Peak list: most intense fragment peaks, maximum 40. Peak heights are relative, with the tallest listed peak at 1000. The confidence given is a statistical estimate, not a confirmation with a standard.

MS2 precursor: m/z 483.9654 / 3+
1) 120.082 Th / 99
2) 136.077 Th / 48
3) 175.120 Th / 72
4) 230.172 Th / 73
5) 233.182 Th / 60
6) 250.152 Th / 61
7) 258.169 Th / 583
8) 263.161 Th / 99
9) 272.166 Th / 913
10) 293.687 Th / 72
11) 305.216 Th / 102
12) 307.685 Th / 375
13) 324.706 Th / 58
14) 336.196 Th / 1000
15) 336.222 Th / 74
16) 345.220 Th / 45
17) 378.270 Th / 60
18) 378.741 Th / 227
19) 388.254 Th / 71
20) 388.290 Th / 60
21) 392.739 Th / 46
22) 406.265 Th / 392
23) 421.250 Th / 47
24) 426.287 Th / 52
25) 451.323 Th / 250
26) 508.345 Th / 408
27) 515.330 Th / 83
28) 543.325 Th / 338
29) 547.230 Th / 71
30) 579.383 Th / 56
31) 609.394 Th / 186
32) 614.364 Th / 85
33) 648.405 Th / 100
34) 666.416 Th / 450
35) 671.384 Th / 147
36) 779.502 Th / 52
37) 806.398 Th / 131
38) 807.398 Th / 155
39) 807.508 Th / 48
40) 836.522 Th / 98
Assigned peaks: y1 = 451.323, y2 = 508.345, y3 = 609.394, y4 = 666.416, y5 = 779.502, y6 = 836.522, b1 = 406.265, b2 = 543.325, b2^2 = 272.166, b3 = 614.364, b3^2 = 307.685, b4 = 671.384, b4^2 = 336.196, b5^2 = 392.739, b6^2 = 421.250, y4-H2O = 648.405, y4-H2O^2 = 324.706, b2-H2O^2 = 263.161, a1 = 378.270, a2 = 515.330, tag ion = 305.216
Best hit: [TMTpro]-THAGLGTGK[TMTpro] 0.99
Mods: a TMTpro tag on the N-terminus and a TMTpro tag on K9 | Molecular formula: C51[13C]14H110N14[15N]4O18 | Theoretical neutral mass: 1448.8597 Da | Mass error: +10.1 ppm | Intensity explained: 72% | Bonds covered: 8 of 8 | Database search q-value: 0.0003 | Protein's organism: Mus musculus | Order not shown by the fragments: none

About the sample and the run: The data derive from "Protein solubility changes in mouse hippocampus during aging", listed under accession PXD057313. The analysed material came from Mus musculus. Conditions of this sample: run type: fraction series; material: hippocampus; fraction: 1. The protease here was trypsin. Instrument: Orbitrap Exploris 480; fragmentation: HCD.